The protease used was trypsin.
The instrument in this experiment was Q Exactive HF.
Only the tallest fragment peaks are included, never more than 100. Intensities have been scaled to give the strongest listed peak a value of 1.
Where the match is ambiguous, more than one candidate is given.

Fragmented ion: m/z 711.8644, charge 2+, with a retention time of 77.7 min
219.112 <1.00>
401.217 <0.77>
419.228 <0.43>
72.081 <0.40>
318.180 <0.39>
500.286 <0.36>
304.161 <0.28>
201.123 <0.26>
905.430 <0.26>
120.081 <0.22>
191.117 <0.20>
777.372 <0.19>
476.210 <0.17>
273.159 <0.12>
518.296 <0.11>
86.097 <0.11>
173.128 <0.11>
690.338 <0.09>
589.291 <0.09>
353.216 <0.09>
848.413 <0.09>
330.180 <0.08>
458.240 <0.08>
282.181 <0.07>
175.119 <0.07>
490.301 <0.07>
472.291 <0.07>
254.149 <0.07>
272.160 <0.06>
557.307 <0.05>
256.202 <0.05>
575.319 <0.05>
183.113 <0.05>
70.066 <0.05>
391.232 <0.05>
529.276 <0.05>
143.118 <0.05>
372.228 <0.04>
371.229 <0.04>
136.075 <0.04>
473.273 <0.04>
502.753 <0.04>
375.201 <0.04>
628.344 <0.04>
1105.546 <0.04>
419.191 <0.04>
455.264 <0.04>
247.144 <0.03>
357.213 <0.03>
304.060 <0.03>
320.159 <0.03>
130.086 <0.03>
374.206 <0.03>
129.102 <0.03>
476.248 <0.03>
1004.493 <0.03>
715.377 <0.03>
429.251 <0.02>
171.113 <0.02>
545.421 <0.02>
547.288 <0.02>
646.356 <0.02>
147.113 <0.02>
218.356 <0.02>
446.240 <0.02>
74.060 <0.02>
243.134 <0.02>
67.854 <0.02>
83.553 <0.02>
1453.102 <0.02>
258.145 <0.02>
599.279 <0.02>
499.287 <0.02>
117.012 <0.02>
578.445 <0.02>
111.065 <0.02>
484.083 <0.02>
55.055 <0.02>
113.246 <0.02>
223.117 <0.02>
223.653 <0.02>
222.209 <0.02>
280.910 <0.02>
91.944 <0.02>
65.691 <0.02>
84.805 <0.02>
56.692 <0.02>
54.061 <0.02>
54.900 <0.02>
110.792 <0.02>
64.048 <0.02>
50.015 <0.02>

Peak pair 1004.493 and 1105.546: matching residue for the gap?
The match is threonine (T): gap 101.053, residue mass 101.048.

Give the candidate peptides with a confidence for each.
#1 FAVTVGASTLGDER, probability 99%

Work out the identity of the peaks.
immonium V 72.081 | immonium T 74.060 | immonium L/I 86.097 | immonium F 120.081 | AV-CO internal 143.118 | AV internal 171.113 | VT-CO internal 173.128 | y1 175.119 | VT-H2O internal 183.113 | a2 191.117 | VT internal 201.123 | b2 219.112 | AVT-H2O internal 254.149 | TVG internal 258.145 | AVT internal 272.160 | y2 304.161 | b3 318.180 | VTVG internal 357.213 | AVTV internal 371.229 | a4 391.232 | b4-H2O 401.217 | y3 419.191 | b4 419.228 | y4 476.210 | a5 490.301 | b5-H2O 500.286 | y10++ 502.753 | b5 518.296 | b6-H2O 557.307 | b6 575.319 | y5 589.291 | b7-H2O 628.344 | b7 646.356 | y6 690.338 | b8-H2O 715.377 | y7 777.372 | y8 848.413 | y9 905.430 | y10 1004.493 | y11 1105.546

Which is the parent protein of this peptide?
Cerevisin (CNAG_04625, J9W0L4), residues 350 to 363.